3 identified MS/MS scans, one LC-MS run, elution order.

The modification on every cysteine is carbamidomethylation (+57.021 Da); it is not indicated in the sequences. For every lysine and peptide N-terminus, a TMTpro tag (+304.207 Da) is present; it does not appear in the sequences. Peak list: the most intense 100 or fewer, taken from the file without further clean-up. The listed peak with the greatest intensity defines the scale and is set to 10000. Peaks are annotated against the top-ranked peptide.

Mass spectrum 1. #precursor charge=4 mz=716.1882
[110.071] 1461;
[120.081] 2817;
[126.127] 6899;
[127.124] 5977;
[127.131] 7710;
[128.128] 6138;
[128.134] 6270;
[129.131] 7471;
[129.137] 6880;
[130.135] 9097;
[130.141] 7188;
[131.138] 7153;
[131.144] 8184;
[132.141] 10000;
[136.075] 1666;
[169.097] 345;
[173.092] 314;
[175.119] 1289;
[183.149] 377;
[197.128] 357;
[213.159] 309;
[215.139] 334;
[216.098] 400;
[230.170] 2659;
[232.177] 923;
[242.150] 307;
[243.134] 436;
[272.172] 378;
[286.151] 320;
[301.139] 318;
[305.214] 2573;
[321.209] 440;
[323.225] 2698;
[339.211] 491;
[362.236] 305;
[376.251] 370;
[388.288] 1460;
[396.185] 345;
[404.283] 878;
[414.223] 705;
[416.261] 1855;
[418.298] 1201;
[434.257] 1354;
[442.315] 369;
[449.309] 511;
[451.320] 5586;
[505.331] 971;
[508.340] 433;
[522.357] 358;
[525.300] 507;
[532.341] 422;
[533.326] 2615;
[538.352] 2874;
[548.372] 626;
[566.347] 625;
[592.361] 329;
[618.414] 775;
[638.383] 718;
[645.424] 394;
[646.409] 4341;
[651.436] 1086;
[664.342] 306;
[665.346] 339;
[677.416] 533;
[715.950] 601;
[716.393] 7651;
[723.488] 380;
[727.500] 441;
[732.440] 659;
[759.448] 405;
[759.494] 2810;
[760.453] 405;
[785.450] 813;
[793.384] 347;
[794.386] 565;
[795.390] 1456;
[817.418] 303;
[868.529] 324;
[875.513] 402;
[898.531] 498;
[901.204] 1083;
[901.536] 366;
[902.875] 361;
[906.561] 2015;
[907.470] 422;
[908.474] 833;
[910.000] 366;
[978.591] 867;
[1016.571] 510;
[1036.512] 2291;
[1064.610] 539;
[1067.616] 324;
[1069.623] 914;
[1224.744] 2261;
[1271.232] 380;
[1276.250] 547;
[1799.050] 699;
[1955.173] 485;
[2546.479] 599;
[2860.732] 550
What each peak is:
451.320 → y1 +K
442.315 → y2(2+) +K
1224.744 → y5 +PED
978.591 → y9(2+)
434.257 → b1 +E
533.326 → b2 +V
646.409 → b3 +L
759.494 → b4 +L
906.561 → b5 +F
505.331 → a2
618.414 → a3
732.440 → int(PAMK)
120.081 → F immonium
305.214 → whole tag
126.127 → tag reporter
127.124 → tag reporter
127.131 → tag reporter
128.128 → tag reporter
128.134 → tag reporter
129.131 → tag reporter
129.137 → tag reporter
130.135 → tag reporter
130.141 → tag reporter
131.138 → tag reporter
131.144 → tag reporter
132.141 → tag reporter
Best match: EVLLFPAMKPEDKK
Certainty: high, 99%
Chemical formula: C108[13C]28H225N21[15N]8O33S; From protein: Lysine--tRNA ligase (Kars1, Q99MN1); Residues the ladder does not order: P6-K9, P10-D12

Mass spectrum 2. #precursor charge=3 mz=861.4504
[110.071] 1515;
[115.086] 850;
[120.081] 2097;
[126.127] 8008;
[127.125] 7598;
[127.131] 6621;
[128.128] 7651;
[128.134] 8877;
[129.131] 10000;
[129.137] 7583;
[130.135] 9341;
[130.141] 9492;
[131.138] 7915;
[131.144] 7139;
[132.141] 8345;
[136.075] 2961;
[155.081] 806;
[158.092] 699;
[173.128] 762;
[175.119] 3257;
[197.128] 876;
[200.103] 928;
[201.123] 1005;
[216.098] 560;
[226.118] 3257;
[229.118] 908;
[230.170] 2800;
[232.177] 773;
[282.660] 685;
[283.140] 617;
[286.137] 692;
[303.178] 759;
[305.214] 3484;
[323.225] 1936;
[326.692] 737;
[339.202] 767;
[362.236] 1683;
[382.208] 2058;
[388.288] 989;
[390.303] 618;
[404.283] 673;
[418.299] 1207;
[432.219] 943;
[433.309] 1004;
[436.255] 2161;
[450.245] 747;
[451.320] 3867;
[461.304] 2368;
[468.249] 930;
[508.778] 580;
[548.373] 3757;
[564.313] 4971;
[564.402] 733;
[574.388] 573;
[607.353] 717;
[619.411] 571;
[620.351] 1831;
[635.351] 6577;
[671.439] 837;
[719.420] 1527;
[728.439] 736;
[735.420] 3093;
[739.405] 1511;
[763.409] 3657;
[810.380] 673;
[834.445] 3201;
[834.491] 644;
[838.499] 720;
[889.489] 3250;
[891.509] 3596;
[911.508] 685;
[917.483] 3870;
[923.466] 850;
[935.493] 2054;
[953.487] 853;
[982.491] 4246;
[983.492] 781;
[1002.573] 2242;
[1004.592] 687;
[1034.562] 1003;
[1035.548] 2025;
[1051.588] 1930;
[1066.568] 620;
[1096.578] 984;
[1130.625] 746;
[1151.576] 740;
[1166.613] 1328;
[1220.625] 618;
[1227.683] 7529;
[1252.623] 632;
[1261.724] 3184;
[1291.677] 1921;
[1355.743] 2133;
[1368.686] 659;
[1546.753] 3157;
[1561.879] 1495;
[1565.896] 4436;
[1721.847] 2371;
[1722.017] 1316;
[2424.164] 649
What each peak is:
175.119 → y1 +R
303.178 → y2 +Q
450.245 → y3 +F
620.351 → y5 +GL
719.420 → y6 +V
953.487 → y8 +SM[Oxidation]
1066.568 → y9 +L
436.255 → b1 +M
564.313 → b2 +Q
635.351 → b3 +A
763.409 → b4 +Q
834.445 → b5 +A
935.493 → b6 +T
1034.562 → b7 +V
1220.625 → b9 +EG
158.092 → y1-NH3
889.489 → y8-CH4SO
1002.573 → y9-CH4SO
1130.625 → y10-CH4SO
1227.683 → y11-CH4SO
1355.743 → y13-CH4SO
917.483 → b6-H2O
607.353 → a3
1291.677 → p(2+)
226.118 → int(GAP)
339.202 → int(PQL)
120.081 → F immonium
305.214 → whole tag
126.127 → tag reporter
127.125 → tag reporter
127.131 → tag reporter
128.128 → tag reporter
128.134 → tag reporter
129.131 → tag reporter
129.137 → tag reporter
130.135 → tag reporter
130.141 → tag reporter
131.138 → tag reporter
131.144 → tag reporter
132.141 → tag reporter
Best match: MQAQATVEGAPQLSM[Oxidation]VGLFQR
Certainty: high, 99%
Chemical formula: C105[13C]7H185N29[15N]2O34S2; From protein: Mitochondrial adenyl nucleotide antiporter SLC25A24 (Slc25a24, Q8BMD8); Residues the ladder does not order: E8-G9, A10-Q12, S14-M15, G17-L18

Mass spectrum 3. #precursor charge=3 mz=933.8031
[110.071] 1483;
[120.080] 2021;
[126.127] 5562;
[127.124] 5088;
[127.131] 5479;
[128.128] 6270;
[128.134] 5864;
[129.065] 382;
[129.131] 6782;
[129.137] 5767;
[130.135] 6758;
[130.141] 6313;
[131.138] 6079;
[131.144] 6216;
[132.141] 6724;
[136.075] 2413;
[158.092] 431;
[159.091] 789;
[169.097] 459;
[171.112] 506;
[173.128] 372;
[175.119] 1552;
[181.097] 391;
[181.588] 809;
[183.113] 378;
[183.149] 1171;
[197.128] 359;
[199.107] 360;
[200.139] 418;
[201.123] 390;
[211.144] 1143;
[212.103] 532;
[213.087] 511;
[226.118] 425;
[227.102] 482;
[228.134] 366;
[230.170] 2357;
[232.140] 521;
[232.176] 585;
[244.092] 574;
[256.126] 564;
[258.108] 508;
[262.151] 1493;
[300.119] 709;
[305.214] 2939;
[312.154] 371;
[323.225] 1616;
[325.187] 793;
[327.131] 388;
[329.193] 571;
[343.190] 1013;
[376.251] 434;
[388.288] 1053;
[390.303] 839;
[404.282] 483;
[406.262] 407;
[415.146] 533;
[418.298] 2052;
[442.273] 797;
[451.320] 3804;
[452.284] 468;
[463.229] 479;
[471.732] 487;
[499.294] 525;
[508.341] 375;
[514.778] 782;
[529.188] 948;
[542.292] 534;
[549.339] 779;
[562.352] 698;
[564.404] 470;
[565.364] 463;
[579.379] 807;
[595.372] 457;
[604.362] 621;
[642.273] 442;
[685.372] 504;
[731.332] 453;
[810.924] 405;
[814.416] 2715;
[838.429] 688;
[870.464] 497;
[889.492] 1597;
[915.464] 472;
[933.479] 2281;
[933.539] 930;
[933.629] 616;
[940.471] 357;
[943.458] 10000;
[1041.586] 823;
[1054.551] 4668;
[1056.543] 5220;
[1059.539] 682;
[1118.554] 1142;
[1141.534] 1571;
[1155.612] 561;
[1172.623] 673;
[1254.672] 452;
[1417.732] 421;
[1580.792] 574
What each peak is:
175.119 → y1 +R
262.151 → y2 +S
1118.554 → y9
442.273 → b1 +H
499.294 → b2 +G
685.372 → b3 +W
343.190 → b3(2+)
814.416 → b4 +E
943.458 → b5 +E
1056.543 → b6 +L
1155.612 → b7 +V
158.092 → y1-NH3
731.332 → y6-CH4SO
1054.551 → y9-CH4SO
1254.672 → y11-CH4SO
1417.732 → y12-CH4SO
1580.792 → y13-CH4SO
463.229 → b5-H2O(2+)
915.464 → a5
452.284 → int(PLIQ)
110.071 → H immonium
136.075 → Y immonium
159.091 → W immonium
305.214 → whole tag
126.127 → tag reporter
127.124 → tag reporter
127.131 → tag reporter
128.128 → tag reporter
128.134 → tag reporter
129.131 → tag reporter
129.137 → tag reporter
130.135 → tag reporter
130.141 → tag reporter
131.138 → tag reporter
131.144 → tag reporter
132.141 → tag reporter
Best match: HGWEELVYYTVPLIQEM[Oxidation]ESR
Certainty: high, 99%
Chemical formula: C121[13C]7H192N28[15N]2O38S; From protein: Protein NipSnap homolog 2 (Nipsnap2, O55126); Residues the ladder does not order: Y8-V11, P12-E18

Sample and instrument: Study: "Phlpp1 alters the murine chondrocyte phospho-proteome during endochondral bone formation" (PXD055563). Taxon: Mus musculus. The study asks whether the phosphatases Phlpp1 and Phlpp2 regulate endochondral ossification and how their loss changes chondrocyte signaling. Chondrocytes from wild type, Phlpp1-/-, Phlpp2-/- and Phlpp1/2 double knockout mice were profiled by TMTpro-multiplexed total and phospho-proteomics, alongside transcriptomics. Sample details: material: chondrocytes; extract: total protein (unenriched); fraction: 07. Protein digestion was performed with trypsin. Spectrometer: Orbitrap Fusion Lumos.